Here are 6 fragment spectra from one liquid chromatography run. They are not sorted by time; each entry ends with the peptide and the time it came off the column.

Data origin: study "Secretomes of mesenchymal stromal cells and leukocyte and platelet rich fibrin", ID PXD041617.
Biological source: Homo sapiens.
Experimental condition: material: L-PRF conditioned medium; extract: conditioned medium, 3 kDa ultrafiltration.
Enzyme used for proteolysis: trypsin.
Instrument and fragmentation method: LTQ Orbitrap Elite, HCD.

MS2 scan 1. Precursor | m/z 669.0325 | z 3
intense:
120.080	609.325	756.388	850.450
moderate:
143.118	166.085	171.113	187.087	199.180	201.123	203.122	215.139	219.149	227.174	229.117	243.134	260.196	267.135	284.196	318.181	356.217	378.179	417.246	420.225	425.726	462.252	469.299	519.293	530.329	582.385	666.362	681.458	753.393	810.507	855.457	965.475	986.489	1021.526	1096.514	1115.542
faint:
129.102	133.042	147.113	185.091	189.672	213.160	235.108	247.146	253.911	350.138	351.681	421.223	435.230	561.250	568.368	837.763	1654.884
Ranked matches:
#1 LIEILVEVMDPSFVC[+57.0215]LK (confidence 99%)
Peak labels: y(1) +K (147.11), y(2) +L (260.20), y(3) +C[+57.0215] (420.23), y(4) +V (519.29), y(5) +F (666.36), y(6) +S (753.39), y(7) +P (850.45), y(7)^2 (425.73), y(8) +D (965.48), y(9) +M (1096.51), b(2) +LI (227.17), b(3) +E (356.22), b(4) +I (469.30), b(5) +L (582.39), b(6) +V (681.46), b(7) +E (810.51), y(1)-H2O (129.10), a(2) (199.18), internal PS (185.09), internal VE-CO (201.12), internal LV (213.16), internal IE-CO (215.14), internal VE (229.12), internal SF (235.11), internal IE (243.13), imm(F) (120.08), imm(C(cam)) (133.04)
Retention time: 167.2 min

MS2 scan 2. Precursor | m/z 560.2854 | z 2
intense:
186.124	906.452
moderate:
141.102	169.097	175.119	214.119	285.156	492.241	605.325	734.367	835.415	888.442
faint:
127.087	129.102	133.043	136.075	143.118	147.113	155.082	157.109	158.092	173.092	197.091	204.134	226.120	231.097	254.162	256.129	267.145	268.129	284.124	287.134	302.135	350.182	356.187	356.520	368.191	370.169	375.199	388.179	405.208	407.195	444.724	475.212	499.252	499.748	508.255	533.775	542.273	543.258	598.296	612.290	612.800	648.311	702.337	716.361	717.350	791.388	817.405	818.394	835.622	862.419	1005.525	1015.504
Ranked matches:
#1 NVATEISTER (confidence 99%)
Peak labels: y(1) +R (175.12), y(3) +TE (405.21), y(4) +S (492.24), y(5) +I (605.33), y(6) +E (734.37), y(7) +T (835.42), y(8) +A (906.45), y(9) +V (1005.53), b(2) +NV (214.12), b(3) +A (285.16), y(1)-H2O (157.11), y(1)-NH3 (158.09), y(2)-NH3 (287.13), y(3)-NH3 (388.18), y(4)-NH3 (475.21), y(6)-H2O (716.36), y(7)-H2O (817.41), y(7)-NH3 (818.39), y(8)-H2O (888.44), y(8)-H2O^2 (444.72), b(2)-NH3 (197.09), b(3)-H2O (267.15), b(3)-NH3 (268.13), b(4)-H2O (368.19), a(2) (186.12), internal AT-H2O (155.08), internal AT (173.09), internal TE (231.10), internal ATE-H2O (284.12), internal ATE (302.14)
Retention time: 30.9 min

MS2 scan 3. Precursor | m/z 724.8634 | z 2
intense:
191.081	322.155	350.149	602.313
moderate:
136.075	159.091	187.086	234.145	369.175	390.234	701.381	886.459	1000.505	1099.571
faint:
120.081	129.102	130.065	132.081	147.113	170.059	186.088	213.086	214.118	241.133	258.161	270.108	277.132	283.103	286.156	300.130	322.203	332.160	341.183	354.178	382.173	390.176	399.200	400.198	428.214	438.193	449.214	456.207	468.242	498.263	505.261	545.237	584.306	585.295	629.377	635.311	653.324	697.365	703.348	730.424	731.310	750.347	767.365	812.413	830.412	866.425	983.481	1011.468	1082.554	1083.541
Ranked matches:
#1 YWVNGQVPDGVSK (confidence 99%)
Peak labels: y(1) +K (147.11), y(2) +S (234.15), y(4) +GV (390.23), y(5) +D (505.26), y(6) +P (602.31), y(7) +V (701.38), y(9) +GQ (886.46), y(10) +N (1000.51), y(11) +V (1099.57), b(2) +YW (350.15), b(3) +V (449.21), y(1)-H2O (129.10), y(6)-H2O (584.31), y(8)-NH3 (812.41), y(10)-NH3 (983.48), y(11)-NH3 (1082.55), b(6)-NH3 (731.31), a(2) (322.16), internal GQ (186.09), internal PD (213.09), internal VN (214.12), internal WV-CO (258.16), internal PDG (270.11), internal WV (286.16), internal NGQ (300.13), internal VPDG (369.18), internal VNGQ (399.20), internal WVN (400.20), internal PDGVS (456.21), imm(Y) (136.08), imm(W) (159.09)
Retention time: 62.3 min

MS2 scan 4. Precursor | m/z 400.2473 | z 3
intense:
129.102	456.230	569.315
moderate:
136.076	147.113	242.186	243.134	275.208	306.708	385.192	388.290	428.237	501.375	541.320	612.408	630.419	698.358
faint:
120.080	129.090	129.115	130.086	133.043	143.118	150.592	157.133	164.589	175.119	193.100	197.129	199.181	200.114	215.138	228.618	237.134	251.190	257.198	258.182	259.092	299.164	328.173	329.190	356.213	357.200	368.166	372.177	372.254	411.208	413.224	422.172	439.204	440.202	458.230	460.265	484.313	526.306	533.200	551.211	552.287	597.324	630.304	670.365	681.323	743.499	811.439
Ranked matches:
#1 [+43.0058]-RQGALELIKK (confidence 90%)
Peak labels: y(1) +K (147.11), y(2) +K (275.21), y(3) +I (388.29), y(4) +L (501.38), y(4)^2 (251.19), y(5) +E (630.42), y(6) +L (743.50), y(6)^2 (372.25), b(1) +[+43.0058]-R (200.11), b(2) +Q (328.17), b(2)^2 (164.59), b(3) +G (385.19), b(3)^2 (193.10), b(4) +A (456.23), b(4)^2 (228.62), b(5) +L (569.32), b(6) +E (698.36), b(7) +L (811.44), y(1)-H2O (129.10), y(1)-NH3 (130.09), y(2)-H2O (257.20), y(2)-NH3 (258.18), y(5)-H2O (612.41), y(5)-H2O^2 (306.71), b(3)-NH3 (368.17), b(4)-NH3 (439.20), b(5)-NH3 (552.29), b(6)-NH3 (681.32), a(3) (357.20), a(4) (428.24), a(5) (541.32), a(6) (670.37), internal LE-CO (215.14), internal IK (242.19), internal LE (243.13), internal ELIK (484.31), imm(R) (129.12)
Retention time: 36.8 min

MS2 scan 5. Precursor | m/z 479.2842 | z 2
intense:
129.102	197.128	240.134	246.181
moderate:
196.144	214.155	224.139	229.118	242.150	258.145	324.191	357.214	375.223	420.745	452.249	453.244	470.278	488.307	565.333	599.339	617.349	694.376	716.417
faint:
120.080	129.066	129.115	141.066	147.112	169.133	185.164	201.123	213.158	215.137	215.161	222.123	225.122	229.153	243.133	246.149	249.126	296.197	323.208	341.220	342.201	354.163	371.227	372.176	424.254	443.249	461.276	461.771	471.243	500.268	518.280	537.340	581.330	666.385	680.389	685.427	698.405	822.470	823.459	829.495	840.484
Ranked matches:
#1 QLVEIEKV (confidence 99%)
Peak labels: y(2) +KV (246.18), y(3) +E (375.22), y(4) +I (488.31), y(5) +E (617.35), y(6) +V (716.42), y(7) +L (829.50), b(2) +QL (242.15), b(3) +V (341.22), b(7) (840.48), b(7)^2 (420.75), y(2)-NH3 (229.15), y(3)-H2O (357.21), y(5)-H2O (599.34), y(6)-H2O (698.41), b(2)-H2O (224.14), b(2)-NH3 (225.12), b(3)-H2O (323.21), b(3)-NH3 (324.19), b(4)-H2O (452.25), b(5)-H2O (565.33), b(6)-H2O (694.38), b(7)-H2O (822.47), b(7)-NH3 (823.46), a(2) (214.16), precursor-H2O^2 (470.28), internal LV-CO (185.16), internal VE-CO (201.12), internal LV (213.16), internal EI-CO (215.14), internal VE (229.12), internal EK-H2O (240.13), internal EI (243.13), internal EK (258.15), internal LVE (342.20), internal EIE-H2O (354.16), internal IEK (371.23), internal EIE (372.18), internal VEIE (471.24), internal EIEK (500.27), a(2) iso1 (215.16)
Retention time: 54.4 min

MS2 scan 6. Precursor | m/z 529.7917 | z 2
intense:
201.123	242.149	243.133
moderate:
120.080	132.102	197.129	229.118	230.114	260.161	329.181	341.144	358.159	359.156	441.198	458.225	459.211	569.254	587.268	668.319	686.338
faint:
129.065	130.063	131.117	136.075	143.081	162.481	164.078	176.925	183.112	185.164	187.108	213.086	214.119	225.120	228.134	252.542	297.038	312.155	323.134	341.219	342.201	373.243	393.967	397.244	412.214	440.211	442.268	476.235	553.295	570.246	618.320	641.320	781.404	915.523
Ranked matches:
#1 DLETQVIQL (confidence 99%)
Peak labels: y(1) +L (132.10), y(2) +Q (260.16), y(3) +I (373.24), b(2) +DL (229.12), b(3) +E (358.16), b(4) +T (459.21), b(5) +Q (587.27), b(6) +V (686.34), y(2)-H2O (242.15), y(2)-NH3 (243.13), b(4)-H2O (441.20), b(5)-H2O (569.25), b(5)-NH3 (570.25), b(6)-H2O (668.32), b(7)-H2O (781.40), a(2) (201.12), internal QV (228.13), internal TQ (230.11), internal TQV (329.18), internal ETQ-H2O (341.14), internal QVI (341.22), internal ETQ (359.16), internal TQVI (442.27), internal ETQV (458.23)
Retention time: 136.5 min